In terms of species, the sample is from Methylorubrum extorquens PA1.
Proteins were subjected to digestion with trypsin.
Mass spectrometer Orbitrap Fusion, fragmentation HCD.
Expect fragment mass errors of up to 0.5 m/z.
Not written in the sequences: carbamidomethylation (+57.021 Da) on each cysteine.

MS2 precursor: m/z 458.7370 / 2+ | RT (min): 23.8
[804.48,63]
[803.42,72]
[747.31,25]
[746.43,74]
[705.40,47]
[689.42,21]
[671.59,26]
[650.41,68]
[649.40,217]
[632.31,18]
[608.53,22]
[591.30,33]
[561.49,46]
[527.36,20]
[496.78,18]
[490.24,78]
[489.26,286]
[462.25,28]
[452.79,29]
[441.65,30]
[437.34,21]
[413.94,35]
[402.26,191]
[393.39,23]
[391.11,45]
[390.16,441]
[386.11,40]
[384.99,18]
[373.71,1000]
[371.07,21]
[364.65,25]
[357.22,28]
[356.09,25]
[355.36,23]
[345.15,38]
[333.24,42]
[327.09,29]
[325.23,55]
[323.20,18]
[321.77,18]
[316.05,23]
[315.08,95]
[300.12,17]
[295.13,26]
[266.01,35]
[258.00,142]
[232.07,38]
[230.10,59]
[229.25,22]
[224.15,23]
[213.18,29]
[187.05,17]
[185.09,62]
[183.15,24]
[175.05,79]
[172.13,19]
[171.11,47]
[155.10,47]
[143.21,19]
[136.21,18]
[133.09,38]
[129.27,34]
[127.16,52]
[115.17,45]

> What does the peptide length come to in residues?
Length: 9 residues.

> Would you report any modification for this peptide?
Nope.

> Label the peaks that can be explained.
175.05: y1, 333.24: y3, 390.16: y4, 489.26: y5, 649.40: y6, 746.43: y7, 373.71: y7²⁺, 803.42: y8, 402.26: y8²⁺, 171.11: b2, 527.36: b5, 315.08: y3-H2O, 391.11: y4+i, 490.24: y5+i, 650.41: y6+i, 747.31: y7+i

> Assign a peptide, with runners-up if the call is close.
LGPCVGGTR (0.99)

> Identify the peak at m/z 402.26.
The signal at m/z 402.26 corresponds to y8²⁺, namely the last 8 residues (GPCVGGTR), charge 2+.